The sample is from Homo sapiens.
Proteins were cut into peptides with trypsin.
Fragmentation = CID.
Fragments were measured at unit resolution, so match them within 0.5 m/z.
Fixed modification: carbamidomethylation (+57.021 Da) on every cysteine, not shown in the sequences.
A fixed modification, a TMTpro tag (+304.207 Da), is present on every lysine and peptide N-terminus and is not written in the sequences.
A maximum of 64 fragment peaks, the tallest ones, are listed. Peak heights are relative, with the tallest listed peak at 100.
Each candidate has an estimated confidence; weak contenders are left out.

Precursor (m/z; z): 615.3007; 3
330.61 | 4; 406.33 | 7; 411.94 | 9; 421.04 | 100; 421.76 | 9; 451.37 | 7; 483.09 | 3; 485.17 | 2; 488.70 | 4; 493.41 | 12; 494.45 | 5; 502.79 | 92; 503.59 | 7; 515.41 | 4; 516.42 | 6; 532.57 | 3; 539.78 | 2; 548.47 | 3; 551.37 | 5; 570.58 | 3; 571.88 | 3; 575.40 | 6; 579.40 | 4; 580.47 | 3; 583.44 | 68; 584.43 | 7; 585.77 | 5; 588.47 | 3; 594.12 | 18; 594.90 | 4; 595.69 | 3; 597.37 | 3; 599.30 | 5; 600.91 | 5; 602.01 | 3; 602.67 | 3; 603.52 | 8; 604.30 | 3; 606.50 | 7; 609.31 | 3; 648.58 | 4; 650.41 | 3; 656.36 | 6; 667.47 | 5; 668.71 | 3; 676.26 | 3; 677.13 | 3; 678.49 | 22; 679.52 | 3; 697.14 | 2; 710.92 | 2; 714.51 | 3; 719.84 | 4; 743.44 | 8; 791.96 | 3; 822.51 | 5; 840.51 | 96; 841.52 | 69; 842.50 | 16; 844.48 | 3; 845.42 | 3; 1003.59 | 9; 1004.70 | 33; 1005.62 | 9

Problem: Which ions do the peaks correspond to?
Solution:
| m/z | ion |
|---|---|
| 406.33 | y4 |
| 493.41 | y5 |
| 656.36 | y6 |
| 743.44 | y7 |
| 840.51 | y8 |
| 421.04 | y8(2+) |
| 1003.59 | y9 |
| 678.49 | b4 |
| 1004.70 | b6 |
| 411.94 | y8-H2O(2+) |
| 494.45 | y5 M+1 |
| 679.52 | b4 M+1 |
| 1005.62 | b6 M+1 |

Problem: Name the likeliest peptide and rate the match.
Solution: GTSQYYPSYSGSSR
Match confidence: 0.99
Close rivals: none